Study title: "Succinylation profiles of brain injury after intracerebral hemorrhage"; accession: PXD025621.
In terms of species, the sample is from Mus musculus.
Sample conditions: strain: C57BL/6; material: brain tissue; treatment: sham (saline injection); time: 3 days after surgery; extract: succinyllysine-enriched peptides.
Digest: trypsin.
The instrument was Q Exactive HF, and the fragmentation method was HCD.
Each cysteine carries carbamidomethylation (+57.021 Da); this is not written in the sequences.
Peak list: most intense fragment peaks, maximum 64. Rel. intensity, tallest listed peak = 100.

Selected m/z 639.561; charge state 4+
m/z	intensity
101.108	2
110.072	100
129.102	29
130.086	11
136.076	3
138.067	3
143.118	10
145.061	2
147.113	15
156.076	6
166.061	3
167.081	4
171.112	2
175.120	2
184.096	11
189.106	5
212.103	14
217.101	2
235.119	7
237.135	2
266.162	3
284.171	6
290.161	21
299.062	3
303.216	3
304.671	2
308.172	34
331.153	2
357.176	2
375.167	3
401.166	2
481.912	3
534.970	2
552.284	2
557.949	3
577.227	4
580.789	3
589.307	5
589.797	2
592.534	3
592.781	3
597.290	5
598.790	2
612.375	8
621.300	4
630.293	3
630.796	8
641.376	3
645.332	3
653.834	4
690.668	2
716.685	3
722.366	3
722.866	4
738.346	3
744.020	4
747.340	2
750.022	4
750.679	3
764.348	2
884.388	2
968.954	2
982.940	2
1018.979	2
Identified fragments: 147.11 y_1+ +K, 284.17 y_2+ +H, 641.38 y_5+ +PLF, 653.83 y_10++, 722.37 y_11++ +H, 481.91 y_11+++, 557.95 y_12+++ +K[+100.0160], 1018.98 y_15++ +YSD, 750.02 y_17+++ +PN, 171.11 b_2+ +AV, 308.17 b_3+ +H, 884.39 b_8+, 129.10 y_1-H2O+, 130.09 y_1-NH3+, 266.16 y_2-H2O+, 290.16 b_3-H2O+, 143.12 a_2+, 212.10 internal PN, 235.12 internal HP, 237.14 internal VH, 375.17 internal PNY, 577.23 internal PNYSD, 101.11 imm K, 110.07 imm H, 136.08 imm Y, 722.87 y_11++ M+1
Putative peptide: AVHPNYSDK[+100.0160]HEENHRPLFHK (0.90)
PTMs: succinylation on K9
Intensity explained: 69%
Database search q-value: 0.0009
Neutral mass: 2554.215 Da
Order not shown by the fragments: A1-V2, P4-N5, Y6-D8, E11-R15, P16-F18